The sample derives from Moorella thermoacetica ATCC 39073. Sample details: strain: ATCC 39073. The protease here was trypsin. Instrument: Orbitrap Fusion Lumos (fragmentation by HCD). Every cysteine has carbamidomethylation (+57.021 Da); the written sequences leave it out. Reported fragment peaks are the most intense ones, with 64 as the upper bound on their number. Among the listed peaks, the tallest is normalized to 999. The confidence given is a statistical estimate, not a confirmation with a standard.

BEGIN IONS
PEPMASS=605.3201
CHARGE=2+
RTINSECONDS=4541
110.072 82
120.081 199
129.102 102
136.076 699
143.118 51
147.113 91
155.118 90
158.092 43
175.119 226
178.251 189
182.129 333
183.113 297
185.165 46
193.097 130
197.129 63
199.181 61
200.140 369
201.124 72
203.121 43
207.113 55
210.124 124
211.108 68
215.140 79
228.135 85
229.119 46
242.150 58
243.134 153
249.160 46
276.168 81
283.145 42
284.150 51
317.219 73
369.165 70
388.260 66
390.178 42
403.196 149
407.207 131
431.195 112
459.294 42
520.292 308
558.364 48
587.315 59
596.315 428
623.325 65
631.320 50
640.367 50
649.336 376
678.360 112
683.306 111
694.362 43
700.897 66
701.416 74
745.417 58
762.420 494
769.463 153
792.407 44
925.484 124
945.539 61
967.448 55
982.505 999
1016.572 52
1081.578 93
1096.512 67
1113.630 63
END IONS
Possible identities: {"QVGYLELMTR": "possible", "QVGYIELMTR": "possible"}
Precursor neutral mass: 1208.626 Da
Peak annotations (top candidate): immonium Y (136.076), y1-NH3 (158.092), y1 (175.119), a2 (200.140), b2-H2O (210.124), b2-NH3 (211.108), int. LE-CO (215.140), b2 (228.135), int. LE (243.134), y2 (276.168), y3-NH3 (390.178), y3 (407.207), b4-NH3 (431.195), y4 (520.292), prec-H2O++ (596.315), y5-H2O (631.320), y5 (649.336), y6 (762.420), y7 (925.484), y8 (982.505), y9 (1081.578)